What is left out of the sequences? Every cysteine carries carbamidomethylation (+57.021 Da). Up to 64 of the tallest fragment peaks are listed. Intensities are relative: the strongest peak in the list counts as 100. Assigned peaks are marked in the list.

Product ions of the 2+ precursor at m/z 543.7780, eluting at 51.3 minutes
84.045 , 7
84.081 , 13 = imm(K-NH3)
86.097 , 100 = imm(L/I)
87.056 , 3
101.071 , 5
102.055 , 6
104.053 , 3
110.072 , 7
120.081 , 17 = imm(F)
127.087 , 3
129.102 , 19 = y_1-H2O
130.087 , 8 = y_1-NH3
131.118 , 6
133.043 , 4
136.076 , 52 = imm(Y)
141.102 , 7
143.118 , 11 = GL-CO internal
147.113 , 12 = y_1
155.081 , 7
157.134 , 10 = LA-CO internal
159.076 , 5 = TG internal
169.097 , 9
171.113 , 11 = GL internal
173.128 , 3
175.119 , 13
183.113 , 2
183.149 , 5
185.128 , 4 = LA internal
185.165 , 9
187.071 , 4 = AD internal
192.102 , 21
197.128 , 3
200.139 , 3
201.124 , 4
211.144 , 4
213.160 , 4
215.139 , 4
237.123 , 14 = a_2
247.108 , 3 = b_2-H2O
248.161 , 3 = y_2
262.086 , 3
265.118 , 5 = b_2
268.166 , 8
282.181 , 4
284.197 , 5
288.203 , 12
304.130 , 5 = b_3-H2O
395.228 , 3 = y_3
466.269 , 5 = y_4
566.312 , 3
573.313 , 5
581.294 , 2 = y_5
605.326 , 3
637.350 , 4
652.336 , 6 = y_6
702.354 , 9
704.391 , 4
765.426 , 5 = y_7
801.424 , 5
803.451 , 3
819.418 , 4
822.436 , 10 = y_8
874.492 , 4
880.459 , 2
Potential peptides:
1. YTGLADAFTK (confidence 0.99)
Molecular formula: C50H75N11O16
Calculated mass: 1085.5393 Da
Error: +2.0 ppm
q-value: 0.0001
Protein match: Mitochondrial carrier protein (PANT1444_LOCUS5938, A0A7S0EB55)
Location: 161-170
Protein's organism: Phaeocystis antarctica
Observed mass: 1085.541 Da
Order taken from the database: Y1-T2

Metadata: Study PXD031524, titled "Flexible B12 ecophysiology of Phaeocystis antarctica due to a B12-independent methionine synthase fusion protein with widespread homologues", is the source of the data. Source organism: Phaeocystis antarctica. Digestion of the proteins employed trypsin. Spectra from Q Exactive.